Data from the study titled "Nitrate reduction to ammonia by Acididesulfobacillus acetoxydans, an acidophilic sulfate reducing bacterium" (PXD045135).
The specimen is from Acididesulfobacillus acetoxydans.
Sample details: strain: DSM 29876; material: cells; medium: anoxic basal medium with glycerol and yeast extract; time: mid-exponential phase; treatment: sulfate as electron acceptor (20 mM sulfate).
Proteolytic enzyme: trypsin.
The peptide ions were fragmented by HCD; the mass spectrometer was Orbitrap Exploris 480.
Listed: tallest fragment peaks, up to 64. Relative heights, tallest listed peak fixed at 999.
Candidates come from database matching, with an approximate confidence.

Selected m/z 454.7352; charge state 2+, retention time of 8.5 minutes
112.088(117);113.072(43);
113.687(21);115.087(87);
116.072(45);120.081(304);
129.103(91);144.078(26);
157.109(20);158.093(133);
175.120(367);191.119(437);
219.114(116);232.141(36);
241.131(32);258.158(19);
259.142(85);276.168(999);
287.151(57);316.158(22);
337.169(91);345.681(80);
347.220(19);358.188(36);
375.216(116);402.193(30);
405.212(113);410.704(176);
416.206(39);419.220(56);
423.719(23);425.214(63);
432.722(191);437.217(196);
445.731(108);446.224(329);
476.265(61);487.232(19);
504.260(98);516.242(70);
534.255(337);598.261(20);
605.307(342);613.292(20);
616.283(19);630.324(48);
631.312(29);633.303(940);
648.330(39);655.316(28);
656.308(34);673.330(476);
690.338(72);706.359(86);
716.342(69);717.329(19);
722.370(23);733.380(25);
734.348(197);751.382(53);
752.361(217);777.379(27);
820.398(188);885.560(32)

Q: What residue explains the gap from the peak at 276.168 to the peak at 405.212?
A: That is a gap of 129.044, so it matches glutamate (E) (residue mass 129.043).

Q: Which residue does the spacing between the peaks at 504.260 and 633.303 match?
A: The gap amounts to 129.043; the matching residue is glutamate (E) at residue mass 129.043.

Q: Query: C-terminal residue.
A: That is arginine (R).

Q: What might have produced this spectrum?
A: AFREETR 99%

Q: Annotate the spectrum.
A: y1 +R = 175.12, y2 +T = 276.17, y3 +E = 405.21, y4 +E = 534.26, y5++ +R = 345.68, y6++ +F = 419.22, b2 +AF = 219.11, b3 +R = 375.22, b4 +E = 504.26, b5 +E = 633.30, b6 +T = 734.35, y1-H2O = 157.11, y1-NH3 = 158.09, y2-H2O = 258.16, y2-NH3 = 259.14, y4-H2O = 516.24, y5-NH3 = 673.33, y5-NH3++ = 337.17, y6-NH3 = 820.40, y6-NH3++ = 410.70, b3-NH3 = 358.19, b4-NH3 = 487.23, b6-H2O = 716.34, b6-NH3 = 717.33, a2 = 191.12, a3 = 347.22, a4 = 476.27, a5 = 605.31, a6 = 706.36, parent-H2O++ = 445.73, parent-NH3++ = 446.22, imm R-NH3 = 112.09, imm F = 120.08

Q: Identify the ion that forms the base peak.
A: The ion observed at m/z 276.168 is y2. It represents the last 2 residues (TR), charge 1+.